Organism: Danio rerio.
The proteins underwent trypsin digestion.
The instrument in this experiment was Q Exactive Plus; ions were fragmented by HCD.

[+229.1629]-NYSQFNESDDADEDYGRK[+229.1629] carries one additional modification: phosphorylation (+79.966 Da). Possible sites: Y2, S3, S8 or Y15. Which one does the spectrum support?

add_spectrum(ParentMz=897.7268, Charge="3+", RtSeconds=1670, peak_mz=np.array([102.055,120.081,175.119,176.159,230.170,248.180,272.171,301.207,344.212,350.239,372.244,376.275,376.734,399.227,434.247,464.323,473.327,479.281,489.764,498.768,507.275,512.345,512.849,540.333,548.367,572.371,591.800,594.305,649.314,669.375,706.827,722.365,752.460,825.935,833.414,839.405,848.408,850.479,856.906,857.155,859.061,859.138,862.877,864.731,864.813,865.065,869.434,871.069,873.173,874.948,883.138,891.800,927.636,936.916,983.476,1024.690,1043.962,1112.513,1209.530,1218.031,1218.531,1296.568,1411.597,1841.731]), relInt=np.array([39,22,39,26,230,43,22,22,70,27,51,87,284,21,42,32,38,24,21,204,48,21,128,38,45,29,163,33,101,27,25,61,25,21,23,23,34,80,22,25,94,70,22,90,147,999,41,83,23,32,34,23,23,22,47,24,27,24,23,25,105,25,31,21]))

The modification resides on S8; written in full, [+229.1629]-NYSQFNES[+79.9663]DDADEDYGRK[+229.1629]. Modification at S8 explains b4 at 722.365, b5 at 869.434 and b6 at 983.476; modification at S3 does not. The fragment evidence, b2 at 507.275, b4 at 722.365 and b6 at 983.476, agrees with S8 but not with Y2. Placement on S8 fits y4++ at 376.734, y6++ at 498.768 and y8++ at 591.800; placement on Y15 does not.

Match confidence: 99%
Ions assigned: y1 +K[+229.1629] at 376.28, y4 +YGR at 752.46, y4++ at 376.73, y5++ +D at 434.25, y6++ +E at 498.77, y8++ +AD at 591.80, y9++ +D at 649.31, y10++ +D at 706.83, b1 +[+229.1629]-N at 344.21, b2 +Y at 507.28, b3 +S at 594.31, b4 +Q at 722.37, b5 +F at 869.43, b6 +N at 983.48, b7 +E at 1112.51, y3-NH3 at 572.37, y6-H2O++ at 489.76, y13-H3PO4++ at 862.88, y16-H3PO4++ at 1043.96, b9-H3PO4 at 1296.57, b10-H3PO4 at 1411.60, b14-H3PO4 at 1841.73, a2 at 479.28, p-H3PO4+++ at 865.07, immonium E at 102.06, immonium F at 120.08, tag ion at 230.17